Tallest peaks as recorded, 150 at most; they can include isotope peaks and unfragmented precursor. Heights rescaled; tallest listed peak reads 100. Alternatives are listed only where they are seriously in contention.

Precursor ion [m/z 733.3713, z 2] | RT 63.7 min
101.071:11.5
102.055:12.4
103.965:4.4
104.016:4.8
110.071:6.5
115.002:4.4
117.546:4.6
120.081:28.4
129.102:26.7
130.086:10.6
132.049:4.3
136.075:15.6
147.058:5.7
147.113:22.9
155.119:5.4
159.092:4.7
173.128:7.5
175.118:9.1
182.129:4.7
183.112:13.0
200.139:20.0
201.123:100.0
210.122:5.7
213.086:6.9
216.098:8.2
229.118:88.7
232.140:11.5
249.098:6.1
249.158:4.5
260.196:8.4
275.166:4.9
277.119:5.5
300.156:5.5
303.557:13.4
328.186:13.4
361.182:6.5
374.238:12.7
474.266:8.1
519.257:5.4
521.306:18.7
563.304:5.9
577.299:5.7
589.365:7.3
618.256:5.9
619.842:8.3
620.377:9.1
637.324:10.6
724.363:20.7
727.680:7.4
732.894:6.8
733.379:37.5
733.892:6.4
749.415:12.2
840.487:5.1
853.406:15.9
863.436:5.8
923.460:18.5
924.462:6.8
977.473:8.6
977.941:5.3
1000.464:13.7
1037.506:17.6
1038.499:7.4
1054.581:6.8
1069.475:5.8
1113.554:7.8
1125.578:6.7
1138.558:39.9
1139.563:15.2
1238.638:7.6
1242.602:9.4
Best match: DIVTNC(pam)EVFNLK, confident
Chemical formula: C64H104N16O21S; Theoretical neutral mass: 1464.7283 Da; Explained intensity: 55%
Fragment annotation:
201.123	a2
229.118	b2
1138.558	y9
120.081	Imm-F
129.102	y1-H2O
147.113	y1
724.363	p-H2O 2+
521.306	y4
923.460	y7
1037.506	y8
1139.563	y9 iso1
328.186	b3
374.238	y3
102.055	Imm-E
749.415	y6
130.086	y1-NH3
620.377	y5
260.196	y2
216.098	int(TN)
924.462	y7 iso1
519.257	y8 2+
Looks chimeric with: QVQDQTEKELFESYIEGR (3+), giving y1 175.118, y2 232.140, y3 361.182, y4 474.266, y7 853.406, y9 1113.554, y10 1242.602

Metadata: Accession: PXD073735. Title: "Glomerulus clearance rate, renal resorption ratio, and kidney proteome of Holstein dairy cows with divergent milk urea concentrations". Sample species: Bos taurus. Sample conditions: strain: German Holstein; material: kidney cortex and medulla; medium: total mixed ration, 15% crude protein. The sample was digested using trypsin. The experiment used Q Exactive HF as its mass spectrometer.